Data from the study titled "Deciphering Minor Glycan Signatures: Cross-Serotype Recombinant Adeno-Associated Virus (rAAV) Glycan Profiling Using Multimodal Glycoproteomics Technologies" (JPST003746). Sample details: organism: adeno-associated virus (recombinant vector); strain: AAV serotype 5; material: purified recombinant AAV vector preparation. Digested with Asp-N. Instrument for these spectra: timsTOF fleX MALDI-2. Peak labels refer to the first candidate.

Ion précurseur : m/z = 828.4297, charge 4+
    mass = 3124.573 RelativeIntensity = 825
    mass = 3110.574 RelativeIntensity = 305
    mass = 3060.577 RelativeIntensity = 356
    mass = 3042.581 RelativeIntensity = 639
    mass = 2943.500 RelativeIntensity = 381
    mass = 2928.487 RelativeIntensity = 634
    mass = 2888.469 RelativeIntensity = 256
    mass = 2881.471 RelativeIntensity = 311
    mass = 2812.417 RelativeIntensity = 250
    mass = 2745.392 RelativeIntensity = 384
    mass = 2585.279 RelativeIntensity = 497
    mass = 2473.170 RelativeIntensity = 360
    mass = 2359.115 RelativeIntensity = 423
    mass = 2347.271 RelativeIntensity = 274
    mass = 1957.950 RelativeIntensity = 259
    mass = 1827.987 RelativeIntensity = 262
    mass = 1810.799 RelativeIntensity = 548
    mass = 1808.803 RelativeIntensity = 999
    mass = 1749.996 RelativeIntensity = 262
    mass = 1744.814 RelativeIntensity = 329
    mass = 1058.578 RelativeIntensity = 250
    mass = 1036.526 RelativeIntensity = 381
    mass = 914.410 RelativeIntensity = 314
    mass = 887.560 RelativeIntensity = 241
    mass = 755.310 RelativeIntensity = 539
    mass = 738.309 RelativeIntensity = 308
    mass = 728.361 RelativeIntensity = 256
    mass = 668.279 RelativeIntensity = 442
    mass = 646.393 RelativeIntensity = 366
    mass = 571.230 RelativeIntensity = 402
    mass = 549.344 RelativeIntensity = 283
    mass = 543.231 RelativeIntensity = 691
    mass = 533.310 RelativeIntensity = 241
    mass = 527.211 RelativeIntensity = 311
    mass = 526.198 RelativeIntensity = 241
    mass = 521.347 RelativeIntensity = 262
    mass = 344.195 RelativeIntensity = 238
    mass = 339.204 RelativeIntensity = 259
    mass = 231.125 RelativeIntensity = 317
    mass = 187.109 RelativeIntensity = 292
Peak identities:
- 187.109: y2 +PA
- 571.230: b5
- 668.279: b6 +P
- 755.310: b7 +S
- 2359.115: b22
- 2585.279: b24 +LI
- 2928.487: b27 +KNT
- 3124.573: b29 +PV
- 1808.803: b17-H2O
- 3060.577: b29-CH4SO
- 543.231: a5
- 339.204: internal-PQI
- 344.195: internal-KNT
- 533.310: internal-PPPQI
- 549.344: internal-PPQIL
- 646.393: internal-PPPQIL
Proposed sequence: DGNFHPSPLM[+15.9949]GGFGMKHPPPQILIKNTPVPA [speculative, 30%]; alternatively DGNFHPSPLMGGFGM[+15.9949]KHPPPQILIKNTPVPA [speculative, 30%]
Neutral mass: 3309.690 Da